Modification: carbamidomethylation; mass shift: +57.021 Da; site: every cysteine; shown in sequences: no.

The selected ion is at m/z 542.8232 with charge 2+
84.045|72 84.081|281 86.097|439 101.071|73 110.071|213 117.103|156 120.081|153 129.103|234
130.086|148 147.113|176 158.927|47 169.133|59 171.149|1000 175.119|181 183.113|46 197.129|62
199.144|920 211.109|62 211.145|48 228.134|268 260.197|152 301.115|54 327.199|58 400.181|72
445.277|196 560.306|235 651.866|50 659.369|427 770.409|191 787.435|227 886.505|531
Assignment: VVVQVDGQLK
Reliability: confident, 99%
Runners-up: none in contention
Elemental formula: C48H85N13O15; Calculated monoisotopic mass: 1083.6288 Da; Precursor error: +2.8 ppm; Share of listed intensity explained: 83%; Bonds covered: 7 of 9
Peak assignments:
* 171.149 = a2
* 199.144 = b2
* 886.505 = y8
* 86.097 = immonium L/I
* 659.369 = y6
* 84.081 = immonium K-NH3
* 228.134 = int. VQ
* 560.306 = y5
* 129.103 = y1-H2O
* 787.435 = y7
* 445.277 = y4
* 770.409 = y7-NH3
* 147.113 = y1
* 260.197 = y2
* 130.086 = y1-NH3
* 101.071 = immonium Q
* 84.045 = immonium Q-NH3
* 400.181 = int. QVDG
* 301.115 = int. DGQ

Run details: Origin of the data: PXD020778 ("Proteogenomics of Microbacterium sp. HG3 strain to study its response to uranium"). The sample material stems from Microbacterium sp. Sample details: strain: HG3. The peptides result from digestion with trypsin. The instrument in this experiment was Q Exactive HF.